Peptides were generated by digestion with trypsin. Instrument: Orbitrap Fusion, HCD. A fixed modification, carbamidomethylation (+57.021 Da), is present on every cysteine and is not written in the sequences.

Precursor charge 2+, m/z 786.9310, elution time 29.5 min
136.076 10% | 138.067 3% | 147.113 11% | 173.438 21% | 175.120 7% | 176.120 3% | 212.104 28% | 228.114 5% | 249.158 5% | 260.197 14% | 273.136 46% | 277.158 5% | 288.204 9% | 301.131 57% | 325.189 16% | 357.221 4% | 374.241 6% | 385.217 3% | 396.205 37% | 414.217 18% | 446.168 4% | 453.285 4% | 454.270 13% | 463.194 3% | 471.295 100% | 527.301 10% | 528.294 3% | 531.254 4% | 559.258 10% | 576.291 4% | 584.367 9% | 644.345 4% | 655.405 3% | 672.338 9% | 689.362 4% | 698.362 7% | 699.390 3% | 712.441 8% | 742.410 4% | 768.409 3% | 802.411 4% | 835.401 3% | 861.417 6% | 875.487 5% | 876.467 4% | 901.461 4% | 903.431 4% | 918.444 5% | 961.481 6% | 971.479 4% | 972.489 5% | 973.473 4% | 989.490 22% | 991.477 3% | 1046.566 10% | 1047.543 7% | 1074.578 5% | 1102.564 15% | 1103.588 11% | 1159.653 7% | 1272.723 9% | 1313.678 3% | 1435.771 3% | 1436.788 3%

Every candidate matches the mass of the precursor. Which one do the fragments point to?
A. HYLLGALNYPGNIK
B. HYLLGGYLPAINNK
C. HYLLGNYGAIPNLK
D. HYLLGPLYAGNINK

C
Matched ions (b and y): 11 for A, 8 for B, 21 for C and 9 for D.

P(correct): 0.99
Matched peaks: y(4) = 471.295 | b(2) = 301.131 | a(2) = 273.136 | b(3)-H2O = 396.205 | PN internal = 212.104 | b(9) = 989.490 | b(3) = 414.217 | IPN internal = 325.189 | b(10) = 1102.564 | y(2) = 260.197 | y(4)-NH3 = 454.270 | y(1) = 147.113 | y(10) = 1046.566 | imm(Y) = 136.076 | b(4) = 527.301 | y(12) = 1272.723 | y(5) = 584.367 | y(7) = 712.441 | y(11) = 1159.653 | b(6) = 698.362 | b(7) = 861.417 | y(3) = 374.241 | a(10) = 1074.578 | y(8) = 875.487 | b(8) = 918.444 | b(9)-H2O = 971.479 | y(4)-H2O = 453.285 | y(13) = 1435.771 | b(12) = 1313.678 | y(6) = 655.405